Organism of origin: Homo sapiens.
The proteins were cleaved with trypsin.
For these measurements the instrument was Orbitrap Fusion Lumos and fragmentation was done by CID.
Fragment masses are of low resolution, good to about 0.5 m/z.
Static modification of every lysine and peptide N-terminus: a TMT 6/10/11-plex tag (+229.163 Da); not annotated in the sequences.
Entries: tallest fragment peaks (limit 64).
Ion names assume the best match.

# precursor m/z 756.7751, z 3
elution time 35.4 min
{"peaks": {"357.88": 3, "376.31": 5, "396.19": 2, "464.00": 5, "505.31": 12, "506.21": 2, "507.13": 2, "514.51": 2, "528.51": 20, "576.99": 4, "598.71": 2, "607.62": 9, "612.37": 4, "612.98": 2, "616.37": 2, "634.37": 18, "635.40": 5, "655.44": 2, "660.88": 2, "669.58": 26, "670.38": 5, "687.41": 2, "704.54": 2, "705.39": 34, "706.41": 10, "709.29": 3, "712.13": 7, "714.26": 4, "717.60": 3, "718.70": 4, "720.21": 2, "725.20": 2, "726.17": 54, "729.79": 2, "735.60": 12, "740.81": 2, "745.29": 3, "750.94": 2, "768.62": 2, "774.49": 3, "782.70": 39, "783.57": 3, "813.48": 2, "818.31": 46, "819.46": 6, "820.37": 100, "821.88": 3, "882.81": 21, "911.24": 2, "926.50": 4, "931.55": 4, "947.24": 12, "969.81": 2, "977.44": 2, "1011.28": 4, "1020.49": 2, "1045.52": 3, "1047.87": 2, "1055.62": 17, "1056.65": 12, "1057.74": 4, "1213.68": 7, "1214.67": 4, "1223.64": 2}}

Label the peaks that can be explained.
376.31 (y(1) +K); 505.31 (y(2) +E); 634.37 (y(3) +E); 705.39 (y(4) +A); 931.55 (y(6) +LL); 1045.52 (y(7) +N); 1213.68 (y(9) +PA); 607.62 (y(9) 2+); 714.26 (b(5)); 357.88 (b(5) 2+); 813.48 (b(6) +V); 926.50 (b(7) +L); 1055.62 (b(8) +E); 528.51 (b(8) 2+); 576.99 (b(9) 2+ +P); 1223.64 (b(10) +A); 612.37 (b(10) 2+); 669.58 (b(11) 2+ +N); 726.17 (b(12) 2+ +L); 782.70 (b(13) 2+ +L); 882.81 (b(15) 2+ +AE); 947.24 (b(16) 2+ +E); 616.37 (y(3)-H2O); 687.41 (y(4)-H2O); 818.31 (b(14) 2+ or y(5)); 506.21 (y(2) M+1); 635.40 (y(3) M+1); 706.41 (y(4) M+1); 1056.65 (b(8) M+1); 1214.67 (y(9) M+1)

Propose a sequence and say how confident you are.
RAAGEVLEPANLLAEEK, confident

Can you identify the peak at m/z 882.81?
Ion: b(15) 2+. m/z: 882.81. Corresponds to the first 15 residues (RAAGEVLEPANLLAE), charge 2+.